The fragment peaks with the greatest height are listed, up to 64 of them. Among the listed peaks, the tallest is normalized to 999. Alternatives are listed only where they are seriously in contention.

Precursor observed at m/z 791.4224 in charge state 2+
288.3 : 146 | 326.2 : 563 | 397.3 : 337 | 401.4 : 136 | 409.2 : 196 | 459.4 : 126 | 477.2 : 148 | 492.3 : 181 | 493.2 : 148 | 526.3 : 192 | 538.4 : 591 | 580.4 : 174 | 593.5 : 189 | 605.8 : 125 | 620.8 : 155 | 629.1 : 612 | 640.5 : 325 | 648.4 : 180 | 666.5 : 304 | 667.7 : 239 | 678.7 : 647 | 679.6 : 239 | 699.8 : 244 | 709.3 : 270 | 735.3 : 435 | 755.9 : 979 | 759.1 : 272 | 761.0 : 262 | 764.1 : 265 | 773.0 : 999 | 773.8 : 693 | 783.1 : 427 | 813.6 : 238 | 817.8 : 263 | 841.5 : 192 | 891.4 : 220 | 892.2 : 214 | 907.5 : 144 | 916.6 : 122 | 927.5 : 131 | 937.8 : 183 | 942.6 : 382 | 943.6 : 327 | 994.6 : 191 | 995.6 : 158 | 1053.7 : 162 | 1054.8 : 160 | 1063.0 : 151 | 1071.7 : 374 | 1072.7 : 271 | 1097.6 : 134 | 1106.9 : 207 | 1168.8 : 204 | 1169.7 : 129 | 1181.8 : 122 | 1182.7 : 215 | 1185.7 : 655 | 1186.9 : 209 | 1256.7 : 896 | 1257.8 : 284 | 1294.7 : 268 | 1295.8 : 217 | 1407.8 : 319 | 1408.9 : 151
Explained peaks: 1256.7 -> y10, 1185.7 -> y9, 678.7 -> y11 2+, 629.1 -> y10 2+, 538.4 -> y4, 326.2 -> b3, 735.3 -> y12 2+, 942.6 -> y7, 1071.7 -> y8, 397.3 -> b4, 640.5 -> b6, 1407.8 -> b12, 666.5 -> y5, 1257.8 -> y10 M+1, 1072.7 -> y8 M+1, 1294.7 -> b11, 813.6 -> y6, 1295.8 -> b11 M+1, 1186.9 -> y9 M+1, 593.5 -> y9 2+, 648.4 -> y5-H2O, 1408.9 -> b12 M+1, 288.3 -> y2, 401.4 -> y3, 916.6 -> b8, 1181.8 -> b10
Peptide candidates:
1) [+42.0106]-ALVANEEFQHILR (very strong, 99%)
PTMs: acetylation on the N-terminus | Chemical formula: C71H112N20O21 | Error: -0.5 ppm | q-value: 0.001

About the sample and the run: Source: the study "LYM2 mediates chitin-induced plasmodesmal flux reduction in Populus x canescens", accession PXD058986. Organism(s): Populus tremula x Populus alba. The sample: strain: INRA 717-1B4; material: leaf; extract: chitin bead affinity pull-down, SDS-PAGE gel slice in-gel tryptic digest. The proteins underwent trypsin digestion. Recorded on LTQ Orbitrap Velos. The fragment scans are low resolution (about ±0.5 m/z).